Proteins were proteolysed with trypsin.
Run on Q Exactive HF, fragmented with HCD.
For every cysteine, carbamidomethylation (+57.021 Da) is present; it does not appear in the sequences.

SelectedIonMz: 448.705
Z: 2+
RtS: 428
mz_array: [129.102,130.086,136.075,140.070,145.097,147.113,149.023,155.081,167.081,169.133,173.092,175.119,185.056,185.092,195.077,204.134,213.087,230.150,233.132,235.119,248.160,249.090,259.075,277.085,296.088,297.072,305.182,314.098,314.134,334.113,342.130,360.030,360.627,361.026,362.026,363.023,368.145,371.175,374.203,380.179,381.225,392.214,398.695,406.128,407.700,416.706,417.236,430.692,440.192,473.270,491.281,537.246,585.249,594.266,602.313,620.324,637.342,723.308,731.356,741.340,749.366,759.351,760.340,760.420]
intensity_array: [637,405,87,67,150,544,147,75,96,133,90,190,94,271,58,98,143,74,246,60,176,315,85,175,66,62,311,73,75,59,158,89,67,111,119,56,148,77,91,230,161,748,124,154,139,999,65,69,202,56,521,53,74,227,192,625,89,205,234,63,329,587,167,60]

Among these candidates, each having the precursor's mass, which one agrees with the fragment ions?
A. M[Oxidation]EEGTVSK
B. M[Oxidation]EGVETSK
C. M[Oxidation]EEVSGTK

C, i.e. M[Oxidation]EEVSGTK. In terms of matched b and y ions, the counts are 6 for A, 5 for B and 9 for C.

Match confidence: confident
Peak identities: 129.102 [y1-H2O], 130.086 [y1-NH3], 147.113 [y1], 213.087 [b2-CH4SO], 230.150 [y2-H2O], 248.160 [y2], 249.090 [a2], 259.075 [b2-H2O], 277.085 [b2], 305.182 [y3], 342.130 [b3-CH4SO], 374.203 [y4-H2O], 392.214 [y4], 406.128 [b3], 416.706 [precursor-CH4SO++], 440.192 [precursor-NH3++], 473.270 [y5-H2O], 491.281 [y5], 585.249 [b6-CH4SO], 602.313 [y6-H2O], 620.324 [y6], 731.356 [y7-H2O], 749.366 [y7]